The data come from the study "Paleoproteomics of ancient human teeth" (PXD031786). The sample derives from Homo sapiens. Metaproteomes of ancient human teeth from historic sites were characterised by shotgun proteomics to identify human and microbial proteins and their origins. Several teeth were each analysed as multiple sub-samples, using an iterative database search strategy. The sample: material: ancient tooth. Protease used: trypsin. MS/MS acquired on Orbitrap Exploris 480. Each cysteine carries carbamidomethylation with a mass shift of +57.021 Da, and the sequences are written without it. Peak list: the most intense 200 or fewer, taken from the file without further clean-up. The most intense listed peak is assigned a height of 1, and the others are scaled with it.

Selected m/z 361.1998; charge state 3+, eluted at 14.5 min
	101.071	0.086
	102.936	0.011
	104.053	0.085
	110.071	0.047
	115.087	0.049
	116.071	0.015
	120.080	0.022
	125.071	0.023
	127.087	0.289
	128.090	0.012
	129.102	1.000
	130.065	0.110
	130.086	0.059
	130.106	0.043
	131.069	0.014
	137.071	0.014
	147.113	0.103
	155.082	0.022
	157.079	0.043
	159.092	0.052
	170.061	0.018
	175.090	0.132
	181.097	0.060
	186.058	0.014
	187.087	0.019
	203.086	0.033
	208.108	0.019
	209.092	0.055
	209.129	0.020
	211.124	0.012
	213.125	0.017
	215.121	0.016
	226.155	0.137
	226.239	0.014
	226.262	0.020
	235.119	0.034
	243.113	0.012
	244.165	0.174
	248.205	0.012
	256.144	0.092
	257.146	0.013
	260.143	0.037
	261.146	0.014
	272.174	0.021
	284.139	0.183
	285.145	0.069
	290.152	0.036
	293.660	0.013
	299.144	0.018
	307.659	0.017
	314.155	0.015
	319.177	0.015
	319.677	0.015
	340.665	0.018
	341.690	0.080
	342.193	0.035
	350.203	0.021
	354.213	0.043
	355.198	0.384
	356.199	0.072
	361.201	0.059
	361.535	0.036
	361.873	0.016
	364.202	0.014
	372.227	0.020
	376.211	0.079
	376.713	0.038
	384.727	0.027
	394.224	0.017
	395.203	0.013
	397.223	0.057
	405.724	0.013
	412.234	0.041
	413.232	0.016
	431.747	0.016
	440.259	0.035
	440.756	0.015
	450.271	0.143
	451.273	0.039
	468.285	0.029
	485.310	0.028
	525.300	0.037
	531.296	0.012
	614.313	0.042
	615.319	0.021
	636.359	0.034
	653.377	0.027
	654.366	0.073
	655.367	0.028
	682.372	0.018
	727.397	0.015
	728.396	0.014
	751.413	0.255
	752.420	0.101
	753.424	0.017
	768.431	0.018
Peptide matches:
* AMKPWIQ(-nh3)PK, leaning, 70%
Measured neutral mass: 1080.578 Da
Explained peaks: 104.053 Imm-M; 129.102 y1-H2O; 130.086 y1-NH3; 130.106 y1-H2O 13C; 147.113 y1; 159.092 Imm-W; 175.090 a2; 203.086 b2; 226.155 y2-H2O; 244.165 y2; 299.144 b5-NH3²⁺; 307.659 b5²⁺; 314.155 b3-NH3; 355.198 y3; 356.199 y3 13C; 361.201 prec³⁺; 361.535 prec³⁺ 13C; 364.202 b6²⁺; 376.211 y6²⁺; 376.713 y6²⁺ 13C; 397.223 int(PWI); 412.234 int(KPW); 431.747 y7-NH3²⁺; 440.259 y7²⁺; 450.271 y4-H2O; 451.273 y4-H2O 13C; 468.285 y4; 614.313 b5; 615.319 b5 13C; 654.366 y5; 655.367 y5 13C; 727.397 b6; 728.396 b6 13C; 751.413 y6; 752.420 y6 13C; 753.424 y6 13C2